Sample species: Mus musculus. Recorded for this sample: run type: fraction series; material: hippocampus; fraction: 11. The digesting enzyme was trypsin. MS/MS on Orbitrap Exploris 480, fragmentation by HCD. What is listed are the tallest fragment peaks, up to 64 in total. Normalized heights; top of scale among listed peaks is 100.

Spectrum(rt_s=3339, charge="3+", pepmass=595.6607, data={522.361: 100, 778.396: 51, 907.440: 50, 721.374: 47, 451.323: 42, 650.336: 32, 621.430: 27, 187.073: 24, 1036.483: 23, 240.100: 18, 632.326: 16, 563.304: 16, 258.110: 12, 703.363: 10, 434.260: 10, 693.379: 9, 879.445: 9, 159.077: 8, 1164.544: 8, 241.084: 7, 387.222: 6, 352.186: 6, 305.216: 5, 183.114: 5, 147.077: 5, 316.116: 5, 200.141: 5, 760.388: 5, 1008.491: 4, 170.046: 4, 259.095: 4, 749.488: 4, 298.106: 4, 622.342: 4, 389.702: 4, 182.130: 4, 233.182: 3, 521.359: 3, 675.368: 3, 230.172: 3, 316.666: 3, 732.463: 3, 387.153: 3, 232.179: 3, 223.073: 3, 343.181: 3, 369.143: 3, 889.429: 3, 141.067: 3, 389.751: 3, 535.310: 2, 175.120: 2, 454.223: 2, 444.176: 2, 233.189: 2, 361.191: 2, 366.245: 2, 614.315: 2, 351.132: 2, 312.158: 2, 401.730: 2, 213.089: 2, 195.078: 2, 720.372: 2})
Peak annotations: 451.323: y1 +K[TMTpro] | 522.361: y2 +A | 621.430: y3 +V | 749.488: y4 +Q | 434.260: b1 +[TMTpro]-E | 563.304: b2 +E | 650.336: b3 +S | 721.374: b4 +A | 778.396: b5 +G | 907.440: b6 +E | 1036.483: b7 +E | 1164.544: b8 +Q | 732.463: y4-NH3 | 632.326: b3-H2O | 703.363: b4-H2O | 760.388: b5-H2O | 889.429: b6-H2O | 535.310: a2 | 622.342: a3 | 693.379: a4 | 879.445: a6 | 1008.491: a7 | 141.067: SA-H2O internal | 159.077: SA internal | 187.073: GE internal | 240.100: EQ-H2O internal | 241.084: EE-H2O internal | 258.110: EQ internal | 259.095: EE internal | 298.106: GEE-H2O internal | 316.116: GEE internal | 369.143: EEQ-H2O internal | 387.153: EEQ internal | 444.176: GEEQ internal | 305.216: whole tag
Proposed peptide: [TMTpro]-EESAGEEQVAK[TMTpro] (very high, 99%)
Mods: a TMTpro tag on the N-terminus and a TMTpro tag on K11
Elemental formula: C63[13C]14H127N15[15N]4O28
Monoisotopic mass: 1783.9449 Da
Precursor mass error: +8.6 ppm
Explained intensity: 86%
Cleavages seen: 10 of 10
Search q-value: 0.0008
Species: Mus musculus